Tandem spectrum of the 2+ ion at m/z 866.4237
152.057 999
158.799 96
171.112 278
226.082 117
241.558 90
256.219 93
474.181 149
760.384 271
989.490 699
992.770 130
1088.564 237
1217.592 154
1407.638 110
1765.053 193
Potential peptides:
* AVTNEEVTQEE(cam)LGGAK	speculative, 15%
* AVTNEEVTQE(cam)ELGGAK	speculative, 15%
* another sequence or form	fair, 70%
The site of the modification is ambiguous.
Measured neutral mass: 1730.833 Da
Peak assignments (best match):
152.057 999 n/a
158.799 96 n/a
171.112 278 b2
226.082 117 n/a
241.558 90 n/a
256.219 93 n/a
474.181 149 int TNEE
760.384 271 y7
989.490 699 y9
992.770 130 n/a
1088.564 237 y10
1217.592 154 y11
1407.638 110 n/a
1765.053 193 n/a

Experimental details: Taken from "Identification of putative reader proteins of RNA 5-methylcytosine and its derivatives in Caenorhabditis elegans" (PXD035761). Sample species: Caenorhabditis elegans. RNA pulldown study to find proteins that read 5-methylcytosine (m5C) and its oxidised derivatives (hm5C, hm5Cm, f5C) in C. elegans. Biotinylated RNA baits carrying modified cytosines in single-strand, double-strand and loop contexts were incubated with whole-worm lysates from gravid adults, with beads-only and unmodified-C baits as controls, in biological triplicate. Recorded for this sample: material: whole worm lysate, RNA bait pulldown; time: gravid adult; medium: NGM plates with E. coli HB101. The digesting enzyme was trypsin. Instrument of acquisition: Q Exactive. Multiply charged fragments may be listed at their singly charged m/z, since the data were charge-deconvoluted.